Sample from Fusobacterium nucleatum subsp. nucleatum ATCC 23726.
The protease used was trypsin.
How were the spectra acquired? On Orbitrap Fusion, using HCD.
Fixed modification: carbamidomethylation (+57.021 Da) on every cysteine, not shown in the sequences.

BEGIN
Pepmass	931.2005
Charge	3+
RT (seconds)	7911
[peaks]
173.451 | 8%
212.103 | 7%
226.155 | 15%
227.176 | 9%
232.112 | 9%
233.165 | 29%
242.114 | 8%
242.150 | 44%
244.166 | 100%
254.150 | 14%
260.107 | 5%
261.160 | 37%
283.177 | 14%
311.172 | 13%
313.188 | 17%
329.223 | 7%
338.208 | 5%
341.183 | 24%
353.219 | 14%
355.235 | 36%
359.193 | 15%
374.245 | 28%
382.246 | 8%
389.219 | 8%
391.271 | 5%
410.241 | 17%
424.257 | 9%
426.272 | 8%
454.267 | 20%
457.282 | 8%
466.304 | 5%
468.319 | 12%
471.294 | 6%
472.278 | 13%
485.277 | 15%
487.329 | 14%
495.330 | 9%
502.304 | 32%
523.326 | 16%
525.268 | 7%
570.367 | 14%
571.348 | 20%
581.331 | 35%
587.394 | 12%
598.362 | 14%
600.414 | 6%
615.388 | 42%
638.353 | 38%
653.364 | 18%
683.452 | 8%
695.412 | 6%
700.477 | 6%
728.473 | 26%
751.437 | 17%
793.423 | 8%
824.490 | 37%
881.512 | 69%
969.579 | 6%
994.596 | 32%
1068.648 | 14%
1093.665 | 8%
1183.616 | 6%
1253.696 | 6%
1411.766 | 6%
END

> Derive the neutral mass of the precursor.
2790.580 Da, found by subtracting 1.00728 from the m/z and multiplying the difference by 3.

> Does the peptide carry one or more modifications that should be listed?
Nope.

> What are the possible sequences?
FILQLLPSGVLQAGTCVIGPGVVIDPK
Estimated probability: 99%

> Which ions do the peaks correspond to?
244.166 = y2; 881.512 = y9; 242.150 = internal LQ; 615.388 = b5; 261.160 = b2; 824.490 = y8; 355.235 = internal ILQ; 581.331 = internal PGVVID; 994.596 = y10; 502.304 = b4; 233.165 = a2; 374.245 = b3; 728.473 = b6; 341.183 = y3-18; 454.267 = y4-18; 571.348 = y5; 313.188 = internal LQA; 359.193 = y3; 226.155 = y2-18; 485.277 = b4-17; 598.362 = b5-17; 353.219 = internal PGVV; 254.150 = internal PGV; 1068.648 = b10; 472.278 = y4; 311.172 = internal GPGV; 468.319 = internal ILQL; 587.394 = a5; 232.112 = internal CV-28; 227.176 = internal IL; 242.114 = internal PSG; 1093.665 = y11; 212.103 = internal GPG; 969.579 = b9; 700.477 = a6; 1253.696 = y12; 1411.766 = y14; 260.107 = internal CV; 466.304 = internal PGVVI

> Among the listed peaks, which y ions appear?
y2, y3, y4, y5, y8, y9, y10, y11, y12 and y14.

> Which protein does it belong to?
Adenylosuccinate synthetase (purA, P58793), residues 50 to 76.

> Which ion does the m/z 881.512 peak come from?
m/z 881.512: y9, the last 9 residues (GPGVVIDPK), charge 1+.

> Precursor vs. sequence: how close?
Calc. m/z 931.1979, error +2.8 ppm.